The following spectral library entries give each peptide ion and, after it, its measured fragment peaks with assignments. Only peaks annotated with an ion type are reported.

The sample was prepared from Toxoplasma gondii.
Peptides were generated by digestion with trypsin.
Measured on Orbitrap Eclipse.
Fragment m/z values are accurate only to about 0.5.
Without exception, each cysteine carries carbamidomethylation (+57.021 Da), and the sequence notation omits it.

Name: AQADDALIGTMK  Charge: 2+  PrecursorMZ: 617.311
Peak: 147.07 / 175 "y1"
Peak: 183.05 / 708 "b2-NH3"
Peak: 200.13 / 1000 "b2"
Peak: 271.07 / 117 "b3"
Peak: 278.20 / 166 "y2"
Peak: 368.28 / 137 "b4-H2O"
Peak: 379.27 / 167 "y3"
Peak: 436.35 / 567 "y4"
Peak: 484.21 / 170 "b5-NH3"
Peak: 549.33 / 254 "y5"
Peak: 733.52 / 209 "y7"
Peak: 848.55 / 136 "y8"
Peak: 1017.51 / 254 "y10-NH3"
Peak: 1034.69 / 257 "y10"
Probability: 99%

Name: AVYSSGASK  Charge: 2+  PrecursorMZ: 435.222
Peak: 71.98 / 262 "V immonium"
Peak: 129.18 / 164 "y1-H2O"
Peak: 136.10 / 568 "Y immonium"
Peak: 143.14 / 1000 "a2"
Peak: 147.06 / 152 "y1"
Peak: 171.13 / 146 "b2"
Peak: 234.10 / 219 "y2"
Peak: 399.80 / 147 "y8²⁺"
Peak: 403.16 / 90 "b4-H2O"
Peak: 426.42 / 174 "precursor-H2O²⁺"
Peak: 449.18 / 202 "y5"
Peak: 536.31 / 373 "y6"
Peak: 537.33 / 104 "y6+i"
Peak: 699.37 / 463 "y7"
Probability: 99%

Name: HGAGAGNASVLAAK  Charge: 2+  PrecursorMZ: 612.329
Peak: 86.13 / 122 "L/I immonium"
Peak: 147.06 / 211 "y1"
Peak: 167.19 / 61 "a2"
Peak: 195.17 / 297 "b2"
Peak: 200.12 / 74 "y2-H2O"
Peak: 218.22 / 221 "y2"
Peak: 248.12 / 75 "b3-H2O"
Peak: 266.18 / 106 "b3"
Peak: 289.21 / 197 "y3"
Peak: 394.20 / 103 "b5"
Peak: 411.95 / 68 "b10²⁺"
Peak: 588.50 / 130 "y6"
Peak: 603.71 / 1000 "precursor-H2O²⁺"
Peak: 705.33 / 130 "b9-H2O"
Peak: 723.36 / 184 "b9"
Peak: 804.54 / 151 "b10-H2O"
Peak: 822.48 / 264 "b10"
Peak: 823.49 / 152 "b10+i"
Peak: 830.74 / 120 "y9"
Peak: 901.64 / 67 "y10"
Peak: 935.65 / 227 "b11"
Peak: 958.66 / 185 "y11"
Peak: 1006.63 / 150 "b12"
Peak: 1007.73 / 57 "b12+i"
Peak: 1029.70 / 106 "y12"
Peak: 1077.69 / 120 "b13"
Peak: 1078.66 / 81 "b13+i"
Peak: 1086.75 / 221 "y13"
Probability: 99%

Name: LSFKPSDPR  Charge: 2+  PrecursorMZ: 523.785
Peak: 120.07 / 101 "F immonium"
Peak: 173.09 / 54 "a2"
Peak: 175.23 / 140 "y1"
Peak: 201.12 / 43 "b2"
Peak: 272.20 / 1000 "y2"
Peak: 330.24 / 58 "b3-H2O"
Peak: 545.32 / 97 "a5"
Peak: 571.33 / 59 "y5"
Peak: 699.43 / 41 "y6"
Peak: 758.46 / 77 "b7-NH3"
Peak: 759.54 / 42 "b7-NH3+i"
Peak: 775.50 / 182 "b7"
Peak: 776.50 / 54 "b7+i"
Probability: 98%

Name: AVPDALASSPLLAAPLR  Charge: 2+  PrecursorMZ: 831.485
Peak: 143.23 / 102 "a2"
Peak: 171.10 / 56 "b2"
Peak: 175.14 / 97 "y1"
Peak: 355.20 / 119 "a4"
Peak: 385.34 / 219 "y3"
Peak: 426.33 / 91 "a5"
Peak: 454.24 / 83 "b5"
Peak: 456.33 / 206 "y4"
Peak: 457.32 / 61 "y4+i"
Peak: 527.36 / 160 "y5"
Peak: 539.43 / 154 "a6"
Peak: 549.32 / 53 "b6-H2O"
Peak: 567.38 / 84 "b6"
Peak: 638.46 / 145 "b7"
Peak: 639.47 / 61 "b7+i"
Peak: 640.53 / 88 "y6"
Peak: 737.58 / 102 "y15-H2O²⁺"
Peak: 746.77 / 630 "y15²⁺"
Peak: 822.60 / 50 "precursor-H2O²⁺"
Peak: 833.65 / 50 "y8-NH3"
Peak: 850.68 / 853 "y8"
Peak: 851.74 / 279 "y8+i"
Peak: 937.70 / 415 "y9"
Peak: 938.66 / 179 "y9+i"
Peak: 1024.76 / 1000 "y10"
Peak: 1025.74 / 427 "y10+i"
Peak: 1095.80 / 827 "y11"
Peak: 1096.75 / 417 "y11+i"
Peak: 1208.88 / 401 "y12"
Peak: 1209.84 / 134 "y12+i"
Peak: 1279.96 / 157 "y13"
Peak: 1280.85 / 107 "y13+i"
Peak: 1491.95 / 135 "y15"
Peak: 1493.10 / 81 "y15+i"
Probability: 99%